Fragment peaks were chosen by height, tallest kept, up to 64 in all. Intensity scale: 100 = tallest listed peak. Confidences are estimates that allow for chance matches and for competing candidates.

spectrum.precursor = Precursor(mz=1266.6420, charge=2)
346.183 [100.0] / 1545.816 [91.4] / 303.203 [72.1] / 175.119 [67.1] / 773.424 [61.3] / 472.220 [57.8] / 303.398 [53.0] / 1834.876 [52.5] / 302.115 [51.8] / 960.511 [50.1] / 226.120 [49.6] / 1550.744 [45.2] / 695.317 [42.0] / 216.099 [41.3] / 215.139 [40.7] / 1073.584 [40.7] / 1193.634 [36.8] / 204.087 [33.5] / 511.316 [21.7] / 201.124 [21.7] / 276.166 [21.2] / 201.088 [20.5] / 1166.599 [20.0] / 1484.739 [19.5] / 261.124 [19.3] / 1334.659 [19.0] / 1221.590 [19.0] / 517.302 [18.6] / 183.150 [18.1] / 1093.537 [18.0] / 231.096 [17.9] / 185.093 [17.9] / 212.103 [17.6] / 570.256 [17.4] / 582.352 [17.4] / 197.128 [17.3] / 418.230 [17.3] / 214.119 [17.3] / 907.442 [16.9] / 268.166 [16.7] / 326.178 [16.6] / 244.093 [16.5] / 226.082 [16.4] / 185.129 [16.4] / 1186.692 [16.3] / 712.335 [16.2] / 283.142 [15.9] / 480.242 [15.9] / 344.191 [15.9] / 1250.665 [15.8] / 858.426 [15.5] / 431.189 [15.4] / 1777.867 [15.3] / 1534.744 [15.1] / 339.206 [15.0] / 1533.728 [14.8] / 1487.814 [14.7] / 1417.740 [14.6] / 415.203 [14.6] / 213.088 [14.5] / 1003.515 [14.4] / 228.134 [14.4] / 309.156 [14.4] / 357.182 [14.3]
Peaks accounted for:
175.119: y1 +R
346.183: y3 +GN
695.317: y6 +SFD
1093.537: y10
1221.590: y11 +Q
1334.659: y12 +I
1550.744: y14 +SE
1777.867: y16 +NL
1834.876: y17 +G
472.220: b4
1533.728: y14-NH3
1534.744: y14-NH3 isotope
Sequence: AVWDILGNLSEIQGEVLSFDGNR
How sure: 0.90
Modified residues: none
Molecular formula: C112H174N30O37
Calculated mass: 2531.2656 Da
Precursor error: +1.5 ppm
Share of listed intensity explained: 26%
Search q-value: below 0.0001
Protein: BAG family molecular chaperone regulator 5 (BAG5, A0ABI7XE25)
Taxon: Felis catus

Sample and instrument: Species: Felis catus. Conditions of this sample: material: brain tissue; health: healthy. The digest was prepared with trypsin. The fragmentation method was HCD, and the measurements were made on Q Exactive HF.